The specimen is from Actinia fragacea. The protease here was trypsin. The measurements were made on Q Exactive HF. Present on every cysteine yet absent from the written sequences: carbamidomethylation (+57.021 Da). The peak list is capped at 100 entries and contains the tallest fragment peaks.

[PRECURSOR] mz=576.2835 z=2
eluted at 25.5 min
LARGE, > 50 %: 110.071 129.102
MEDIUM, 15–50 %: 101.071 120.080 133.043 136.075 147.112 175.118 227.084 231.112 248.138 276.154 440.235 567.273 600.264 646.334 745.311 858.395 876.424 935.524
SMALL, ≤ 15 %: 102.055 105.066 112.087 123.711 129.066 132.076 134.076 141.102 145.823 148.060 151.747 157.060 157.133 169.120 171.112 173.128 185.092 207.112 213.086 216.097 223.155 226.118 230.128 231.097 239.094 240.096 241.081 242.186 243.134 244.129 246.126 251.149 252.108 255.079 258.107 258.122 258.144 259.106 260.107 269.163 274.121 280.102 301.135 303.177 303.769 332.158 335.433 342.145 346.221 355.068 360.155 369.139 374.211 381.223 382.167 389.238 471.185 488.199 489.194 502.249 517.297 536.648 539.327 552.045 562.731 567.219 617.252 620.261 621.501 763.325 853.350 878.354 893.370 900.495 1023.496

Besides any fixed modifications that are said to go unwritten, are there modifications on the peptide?
No, none.

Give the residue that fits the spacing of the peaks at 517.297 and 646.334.
The gap comes to 129.037. The residue that fits is glutamate (E), residue mass 129.043.

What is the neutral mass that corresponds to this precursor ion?
Applying (m/z − 1.00728) × 2 yields 1150.552 Da.

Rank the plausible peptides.
1. QFTEEQLKE [99%]

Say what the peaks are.
ion	m/z
y1	148.060
y2	276.154
y3	389.238
y4	517.297
y5	646.334
y8	1023.496
b6	763.325
y2-H2O	258.144
b2-H2O	258.122
b2-NH3	259.106
b3-NH3	360.155
b4-NH3	489.194
b5-H2O	617.252
b6-H2O	745.311
b7-H2O	858.395
a1	101.071
a2	248.138
parent-H2O 2+	567.273
internal-TEEQ	488.199
imm. E	102.055
imm. F	120.080

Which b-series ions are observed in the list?
b6.

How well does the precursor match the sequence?
Taking 576.2826 as the calculated m/z, the error equals +1.6 ppm.

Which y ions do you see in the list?
y1, y2, y3, y4, y5 and y8.